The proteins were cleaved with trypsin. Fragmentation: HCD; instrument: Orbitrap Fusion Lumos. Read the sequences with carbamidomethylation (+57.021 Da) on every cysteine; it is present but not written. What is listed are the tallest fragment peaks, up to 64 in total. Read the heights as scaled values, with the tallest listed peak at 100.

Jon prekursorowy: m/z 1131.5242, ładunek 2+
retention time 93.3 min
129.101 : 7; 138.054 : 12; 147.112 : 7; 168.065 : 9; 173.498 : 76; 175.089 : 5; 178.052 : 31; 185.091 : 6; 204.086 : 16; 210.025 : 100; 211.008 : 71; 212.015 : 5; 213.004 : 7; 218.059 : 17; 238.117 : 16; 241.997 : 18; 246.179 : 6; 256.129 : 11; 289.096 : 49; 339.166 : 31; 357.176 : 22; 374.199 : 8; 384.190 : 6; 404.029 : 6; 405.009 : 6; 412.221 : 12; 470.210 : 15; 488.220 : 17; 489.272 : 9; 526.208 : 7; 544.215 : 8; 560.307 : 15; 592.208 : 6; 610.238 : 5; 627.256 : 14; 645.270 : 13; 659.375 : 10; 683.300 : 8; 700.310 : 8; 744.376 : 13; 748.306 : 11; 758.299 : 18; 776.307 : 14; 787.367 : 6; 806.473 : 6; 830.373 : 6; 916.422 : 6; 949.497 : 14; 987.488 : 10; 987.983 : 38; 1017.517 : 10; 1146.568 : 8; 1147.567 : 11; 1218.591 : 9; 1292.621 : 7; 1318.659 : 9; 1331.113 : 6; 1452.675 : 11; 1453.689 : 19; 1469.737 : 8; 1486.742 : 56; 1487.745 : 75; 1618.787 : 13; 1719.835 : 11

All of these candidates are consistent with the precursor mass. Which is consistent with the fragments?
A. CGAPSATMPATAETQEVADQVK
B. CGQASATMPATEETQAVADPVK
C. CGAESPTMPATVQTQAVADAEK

Answer: A, CGAPSATMPATAETQEVADQVK. Matches among the b and y ions: 15 for A, 3 for B and 4 for C.

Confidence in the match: 99%
What each peak is:
- y1, 147.112
- y2, 246.179
- y4, 489.272
- y5, 560.307
- y6, 659.375
- y9, 1017.517
- y10, 1146.568
- y12, 1318.659
- y14, 1486.742
- y19++, 987.488
- b2, 218.059
- b3, 289.096
- b6, 544.215
- b7, 645.270
- b8, 776.307
- y1-H2O, 129.101
- y14-NH3, 1469.737
- b6-H2O, 526.208
- b7-H2O, 627.256
- b8-H2O, 758.299
- int(APS-H2O), 238.117
- int(APS), 256.129
- int(QEV-H2O), 339.166
- int(QEV), 357.176
- int(PSATM), 488.220
- y14 iso1, 1487.745